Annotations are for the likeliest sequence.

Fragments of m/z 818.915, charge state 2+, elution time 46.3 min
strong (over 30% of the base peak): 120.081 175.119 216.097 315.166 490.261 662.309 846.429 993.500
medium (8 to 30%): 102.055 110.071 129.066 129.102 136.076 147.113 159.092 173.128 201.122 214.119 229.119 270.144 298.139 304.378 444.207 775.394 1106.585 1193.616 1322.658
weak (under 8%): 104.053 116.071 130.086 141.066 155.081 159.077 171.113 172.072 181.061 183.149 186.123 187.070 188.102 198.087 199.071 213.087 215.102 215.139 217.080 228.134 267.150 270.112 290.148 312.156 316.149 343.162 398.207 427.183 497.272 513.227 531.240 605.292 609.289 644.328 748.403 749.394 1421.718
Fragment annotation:
* 102.055 = imm E
* 120.081 = imm F
* 171.113 = internal IG
* 173.128 = internal SI-28
* 175.119 = y1
* 186.123 = internal NV-28
* 188.102 = a2
* 198.087 = b2-18
* 199.071 = b2-17
* 201.122 = internal SI
* 214.119 = internal NV
* 215.102 = internal DV
* 216.097 = b2
* 217.080 = internal ES
* 229.119 = internal VE
* 290.148 = y2
* 298.139 = b3-17
* 315.166 = b3
* 316.149 = internal VES
* 343.162 = internal NVE
* 427.183 = b4-17
* 444.207 = b4
* 490.261 = y4
* 513.227 = b5-18
* 531.240 = b5
* 605.292 = y5
* 644.328 = b6
* 662.309 = y6
* 775.394 = y7
* 846.429 = y8
* 993.500 = y9
* 1106.585 = y10
* 1193.616 = y11
* 1322.658 = y12
* 1421.718 = y13
Potential peptides:
- TNVESIFAIGDVTDR: 99%
Matched intensity: 75% | Bond coverage: 12 of 14 | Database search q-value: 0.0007 | Order taken from the database: T1-N2, V12-T13

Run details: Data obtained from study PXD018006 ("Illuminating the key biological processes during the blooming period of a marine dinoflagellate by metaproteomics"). Species: Prorocentrum donghaiense. Recorded for this sample: material: cells (field phytoplankton); setting: coastal sea, dinoflagellate bloom area; extract: tryptic peptides, high-pH reversed-phase fraction. Proteins were cut into peptides with trypsin. Which instrument and fragmentation? Q Exactive HF and HCD.